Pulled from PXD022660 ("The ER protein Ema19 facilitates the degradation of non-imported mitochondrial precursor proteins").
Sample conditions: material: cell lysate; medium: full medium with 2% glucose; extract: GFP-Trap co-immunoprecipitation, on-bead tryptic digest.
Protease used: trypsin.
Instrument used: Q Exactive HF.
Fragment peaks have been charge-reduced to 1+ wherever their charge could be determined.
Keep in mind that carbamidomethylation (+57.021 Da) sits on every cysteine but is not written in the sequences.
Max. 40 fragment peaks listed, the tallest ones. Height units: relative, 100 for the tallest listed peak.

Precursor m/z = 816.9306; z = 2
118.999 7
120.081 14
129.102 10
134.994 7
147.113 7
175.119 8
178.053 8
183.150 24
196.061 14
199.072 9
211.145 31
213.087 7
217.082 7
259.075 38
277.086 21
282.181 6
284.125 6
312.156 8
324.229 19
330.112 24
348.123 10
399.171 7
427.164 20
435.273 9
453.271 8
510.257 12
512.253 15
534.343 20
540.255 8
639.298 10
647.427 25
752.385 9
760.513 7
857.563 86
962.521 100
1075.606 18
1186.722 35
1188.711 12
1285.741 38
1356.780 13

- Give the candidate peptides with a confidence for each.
  1. EM[+15.9949]APLLPLIESFEK	near certain

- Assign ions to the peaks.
  - F immonium, 120.081
- y1-H2O, 129.102
- y1, 147.113
- internal-PL-CO, 183.150
- internal-ES-H2O, 199.072
- internal-PL, 211.145
- b2-CH4SO, 213.087
- internal-ES, 217.082
- b2-H2O, 259.075
- b2, 277.086
- internal-APL, 282.181
- b3-CH4SO, 284.125
- internal-PLL, 324.229
- b3-H2O, 330.112
- b3, 348.123
- b4-H2O, 427.164
- internal-PLIE, 453.271
- y4, 510.257
- b5-H2O, 540.255
- y5, 639.298
- y6, 752.385
- y8, 962.521
- y9, 1075.606
- y11, 1285.741
- y12, 1356.780

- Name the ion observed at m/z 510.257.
  The peak at m/z 510.257 is y4: the last 4 residues (SFEK), charge 1+.

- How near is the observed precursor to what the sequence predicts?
  The deviation from the calculated m/z of 816.9313 is -0.9 ppm.